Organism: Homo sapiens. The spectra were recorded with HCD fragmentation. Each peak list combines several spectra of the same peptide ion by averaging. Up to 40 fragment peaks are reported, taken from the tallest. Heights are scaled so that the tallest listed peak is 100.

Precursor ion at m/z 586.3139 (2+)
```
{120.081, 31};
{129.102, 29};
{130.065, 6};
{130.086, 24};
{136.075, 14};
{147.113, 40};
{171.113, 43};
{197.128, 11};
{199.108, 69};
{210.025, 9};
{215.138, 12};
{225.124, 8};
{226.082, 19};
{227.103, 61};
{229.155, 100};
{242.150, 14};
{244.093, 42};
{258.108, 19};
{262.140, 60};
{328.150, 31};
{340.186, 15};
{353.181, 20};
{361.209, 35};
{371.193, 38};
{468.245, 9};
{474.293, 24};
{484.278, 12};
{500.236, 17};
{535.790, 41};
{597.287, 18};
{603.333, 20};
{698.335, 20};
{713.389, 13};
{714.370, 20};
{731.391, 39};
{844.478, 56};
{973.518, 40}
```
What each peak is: 147.113 y1+ +K | 262.140 y2+ +D | 361.209 y3+ +V | 474.293 y4+ +I | 603.333 y5+ +E | 731.391 y6+ +Q | 844.478 y7+ +I | 973.518 y8+ +E | 535.790 y9++ +P | 199.108 b2+ +TP | 328.150 b3+ +E | 698.335 b6+ +IQE | 129.102 y1-H2O+ | 130.086 y1-NH3+ | 713.389 y6-H2O+ | 714.370 y6-NH3+ | 171.113 a2+ | 227.103 internal PE | 242.150 internal IQ | 258.108 internal QE | 340.186 internal PEI | 353.181 internal EIQ-H2O | 371.193 internal EIQ | 468.245 internal PEIQ | 484.278 internal IQEI | 500.236 internal EIQE | 597.287 internal PEIQE
Ranking:
#1 TPEIQEIVDK 99%
Modifications: none
Formula: C51H86N12O19
Explained intensity: 77%
Source protein: Cystatin-A (CSTA, P01040)
Organism: Homo sapiens